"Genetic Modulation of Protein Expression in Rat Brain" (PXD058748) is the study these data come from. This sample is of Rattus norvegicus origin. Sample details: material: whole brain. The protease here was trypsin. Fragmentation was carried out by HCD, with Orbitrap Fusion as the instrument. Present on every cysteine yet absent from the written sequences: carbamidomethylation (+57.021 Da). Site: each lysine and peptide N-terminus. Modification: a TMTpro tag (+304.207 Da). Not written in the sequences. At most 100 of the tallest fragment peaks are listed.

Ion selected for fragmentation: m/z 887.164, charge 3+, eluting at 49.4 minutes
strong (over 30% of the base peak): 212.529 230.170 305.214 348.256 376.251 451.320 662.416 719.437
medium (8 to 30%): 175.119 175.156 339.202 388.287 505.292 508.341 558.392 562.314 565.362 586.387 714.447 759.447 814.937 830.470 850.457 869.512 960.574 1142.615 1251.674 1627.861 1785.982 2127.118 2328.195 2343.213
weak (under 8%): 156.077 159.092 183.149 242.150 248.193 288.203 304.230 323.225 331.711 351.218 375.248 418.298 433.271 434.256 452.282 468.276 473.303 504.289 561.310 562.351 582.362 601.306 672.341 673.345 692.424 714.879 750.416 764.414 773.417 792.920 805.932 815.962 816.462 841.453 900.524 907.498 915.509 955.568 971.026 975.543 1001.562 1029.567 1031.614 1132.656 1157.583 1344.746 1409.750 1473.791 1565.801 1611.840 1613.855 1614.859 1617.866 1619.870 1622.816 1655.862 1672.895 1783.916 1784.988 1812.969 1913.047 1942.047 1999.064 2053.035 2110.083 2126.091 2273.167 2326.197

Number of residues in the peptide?
Peptide length = 19 residues.

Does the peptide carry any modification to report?
Nope.

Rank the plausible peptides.
APIQWEERNVTAIQGPGGK
ID confidence: almost certain, 99%

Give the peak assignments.
451.320 -> y1 | 508.341 -> y2 | 565.362 -> y3 | 662.416 -> y4 | 331.711 -> y4(2+) | 719.437 -> y5 | 960.574 -> y7 | 1031.614 -> y8 | 1132.656 -> y9 | 815.962 -> y13(2+) | 1142.615 -> y18(2+) | 376.251 -> b1 | 473.303 -> b2 | 586.387 -> b3 | 714.447 -> b4 | 900.524 -> b5 | 1029.567 -> b6 | 714.879 -> b9(2+) | 764.414 -> b10(2+) | 814.937 -> b11(2+) | 850.457 -> b12(2+) | 971.026 -> b14(2+) | 830.470 -> y6-NH3 | 1611.840 -> b11-NH3 | 805.932 -> b11-H2O(2+) | 841.453 -> b12-H2O(2+) | 348.256 -> a1 | 558.392 -> a3 | 242.150 -> internal IQ | 339.202 -> internal PIQ | 159.092 -> immonium W | 305.214 -> whole tag | 816.462 -> y13(2+)+i

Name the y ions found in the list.
y1, y2, y3, y4, y5, y7, y8, y9, y13 and y18.

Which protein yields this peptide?
Isocitrate dehydrogenase [NAD] subunit alpha, mitochondrial (Idh3a, Q99NA5), residues 59 to 77.